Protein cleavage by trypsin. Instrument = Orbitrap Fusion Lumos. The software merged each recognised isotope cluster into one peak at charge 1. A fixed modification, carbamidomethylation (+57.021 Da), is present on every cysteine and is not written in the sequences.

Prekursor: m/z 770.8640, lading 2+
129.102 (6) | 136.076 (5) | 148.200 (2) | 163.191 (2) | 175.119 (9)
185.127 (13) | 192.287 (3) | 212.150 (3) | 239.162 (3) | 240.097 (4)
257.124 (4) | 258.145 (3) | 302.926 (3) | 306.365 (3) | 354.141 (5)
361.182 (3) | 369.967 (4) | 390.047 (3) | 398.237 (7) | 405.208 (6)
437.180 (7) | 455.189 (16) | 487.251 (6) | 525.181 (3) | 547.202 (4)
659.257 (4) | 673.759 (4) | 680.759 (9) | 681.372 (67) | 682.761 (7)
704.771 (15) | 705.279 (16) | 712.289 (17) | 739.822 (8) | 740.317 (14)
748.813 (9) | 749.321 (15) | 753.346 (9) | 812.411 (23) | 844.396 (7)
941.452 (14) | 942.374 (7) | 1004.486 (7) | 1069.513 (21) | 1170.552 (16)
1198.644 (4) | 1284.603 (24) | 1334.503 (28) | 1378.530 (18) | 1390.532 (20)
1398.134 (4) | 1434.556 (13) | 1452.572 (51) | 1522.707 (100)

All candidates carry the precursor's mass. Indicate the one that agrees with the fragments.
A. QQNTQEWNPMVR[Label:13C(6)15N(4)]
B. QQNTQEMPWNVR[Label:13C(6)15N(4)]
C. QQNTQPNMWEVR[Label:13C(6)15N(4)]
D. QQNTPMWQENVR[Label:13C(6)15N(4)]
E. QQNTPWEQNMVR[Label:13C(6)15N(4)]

The answer is QQNTQEMPWNVR[Label:13C(6)15N(4)], option B.

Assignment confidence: 0.99
Assignments: y1 at 185.127, y3 at 398.237, y5 at 681.372, y6 at 812.411, y7 at 941.452, y8 at 1069.513, y9 at 1170.552, y10 at 1284.603, b2 at 257.124, b2-NH3 at 240.097, b3-NH3 at 354.141, b4-NH3 at 455.189, b6-NH3 at 712.289